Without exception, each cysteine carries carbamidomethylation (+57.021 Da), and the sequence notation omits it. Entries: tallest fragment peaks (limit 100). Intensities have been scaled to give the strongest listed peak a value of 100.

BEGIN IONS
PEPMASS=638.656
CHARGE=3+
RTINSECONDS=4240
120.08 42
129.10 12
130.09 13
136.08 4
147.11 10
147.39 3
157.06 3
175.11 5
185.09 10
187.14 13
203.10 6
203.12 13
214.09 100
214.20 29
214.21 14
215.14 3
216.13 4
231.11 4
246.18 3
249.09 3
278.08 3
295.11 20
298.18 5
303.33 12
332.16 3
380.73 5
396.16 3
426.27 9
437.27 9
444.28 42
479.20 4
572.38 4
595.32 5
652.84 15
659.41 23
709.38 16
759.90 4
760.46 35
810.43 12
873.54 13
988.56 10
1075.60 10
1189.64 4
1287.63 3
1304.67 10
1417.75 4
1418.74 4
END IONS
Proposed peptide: FM(ox)TTLDNSDITSKPTVK, probability 99%
Molecular formula: C82H136N20O30S; Calculated mass: 1912.9452 Da; Intensity explained: 69%; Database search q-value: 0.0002; Protein: Large ribosomal subunit protein uL2 (rplB, B9L6N0); Protein positions: 15-31
Peak assignments: 120.08 [imm(F)] | 129.10 [y1-H2O] | 130.09 [y1-NH3] | 147.11 [y1] | 175.11 [internal TT-CO] | 185.09 [internal TT-H2O] | 187.14 [internal TL-CO] | 203.10 [internal TT] | 215.14 [internal TL] | 216.13 [internal SK] | 231.11 [b2-CH4SO] | 246.18 [y2] | 249.09 [internal M(ox)T] | 295.11 [b2] | 298.18 [internal PTV] | 332.16 [b3-CH4SO] | 380.73 [y7(2+)] | 396.16 [b3] | 426.27 [y4-H2O] | 437.27 [y8(2+)] | 444.28 [y4] | 479.20 [b4-H2O] | 572.38 [y5] | 595.32 [y11(2+)] | 652.84 [y12(2+)] | 659.41 [y6] | 709.38 [y13(2+)] | 759.90 [y14(2+)] | 760.46 [y7] | 810.43 [y15(2+)] | 873.54 [y8] | 988.56 [y9] | 1075.60 [y10] | 1189.64 [y11] | 1287.63 [y12-NH3] | 1304.67 [y12] | 1417.75 [y13] | 1418.74 [y13 M+1]

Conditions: The sample was prepared from Nautilia sp. PV-1. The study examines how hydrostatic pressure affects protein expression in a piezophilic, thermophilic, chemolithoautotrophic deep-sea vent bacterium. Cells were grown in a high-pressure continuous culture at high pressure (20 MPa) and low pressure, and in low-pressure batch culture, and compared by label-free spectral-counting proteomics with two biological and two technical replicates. Experimental condition: strain: PV-1; material: cells; genome: NZ_CP026530. Digestion of the proteins employed trypsin. Mass spectrometer used: Q Exactive HF.